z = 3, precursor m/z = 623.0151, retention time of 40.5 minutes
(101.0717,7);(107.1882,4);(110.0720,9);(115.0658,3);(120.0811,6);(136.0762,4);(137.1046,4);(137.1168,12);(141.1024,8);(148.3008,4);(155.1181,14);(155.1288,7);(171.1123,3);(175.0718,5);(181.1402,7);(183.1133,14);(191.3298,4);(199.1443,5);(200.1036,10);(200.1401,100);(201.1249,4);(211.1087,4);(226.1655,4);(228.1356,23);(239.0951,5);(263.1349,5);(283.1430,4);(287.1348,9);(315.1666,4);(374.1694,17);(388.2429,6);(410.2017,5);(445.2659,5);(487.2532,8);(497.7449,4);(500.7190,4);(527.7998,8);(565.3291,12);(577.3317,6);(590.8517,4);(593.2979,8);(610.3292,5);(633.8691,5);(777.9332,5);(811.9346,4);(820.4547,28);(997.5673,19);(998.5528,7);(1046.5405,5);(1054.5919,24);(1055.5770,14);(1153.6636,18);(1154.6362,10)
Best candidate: NISSAQIVGPGPK(+8)PEASAK(+8), probability 0.99
Elemental formula: C68[13C]12H135N19[15N]4O27 | Error: +2.8 ppm | Cleavages seen: 10 of 18 | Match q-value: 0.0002 | Organism: Homo sapiens | Residues whose order the peaks leave open: N1-I2, S4-Q6, P10-K13, P14-A16
Fragment ions: imm Q at 101.07, y_1-H2O at 137.12, y_1 at 155.13, int. SS at 175.07, int. IS-H2O at 183.11, int. AQ at 200.10, a_2 at 200.14, int. IS at 201.12, b_2-NH3 at 211.11, y_2 at 226.17, b_2 at 228.14, int. SAQ at 287.13, b_3 at 315.17, int. SSAQ at 374.17, int. PGPK(+8) at 388.24, y_11^2+ at 527.80, y_12^2+ at 577.33, y_6-NH3 at 593.30, y_6 at 610.33, y_13^2+ at 633.87, b_16^2+ at 777.93, y_17-NH3^2+ at 811.93, y_17^2+ at 820.45, y_10 at 997.57, y_11 at 1054.59, y_12 at 1153.66

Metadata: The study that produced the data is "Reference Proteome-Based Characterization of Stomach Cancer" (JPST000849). Taxonomy: Homo sapiens. Experimental condition: strain: SNU-16; material: cells; health: stomach cancer; fraction: fraction 6. Proteins were subjected to digestion with trypsin. Spectra were recorded on Q Exactive using HCD fragmentation.